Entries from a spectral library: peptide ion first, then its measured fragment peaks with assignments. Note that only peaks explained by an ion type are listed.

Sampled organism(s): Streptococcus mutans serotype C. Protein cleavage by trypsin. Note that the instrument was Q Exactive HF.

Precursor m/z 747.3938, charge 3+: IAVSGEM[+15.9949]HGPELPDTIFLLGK
m/z 185.128 (I 100) (b(2))
m/z 157.133 (I 71) (a(2))
m/z 1003.582 (I 61) (y(9))
m/z 204.135 (I 43) (y(2))
m/z 317.216 (I 36) (y(3))
m/z 577.368 (I 31) (y(5))
m/z 978.992 (I 29) (y(18)++)
m/z 1399.771 (I 29) (y(13))
m/z 1124.493 (I 23) (b(11))
m/z 1342.751 (I 21) (y(12))
m/z 430.304 (I 19) (y(4))
m/z 314.135 (I 19) (int. PDT)
m/z 1028.526 (I 17) (y(19)++)
m/z 187.108 (I 10) (y(2)-NH3)
m/z 791.507 (I 9) (y(7))
m/z 935.472 (I 8) (y(17)++)
m/z 213.087 (I 8) (int. PD)
m/z 906.534 (I 8) (y(8))
Reliability: confident, 99%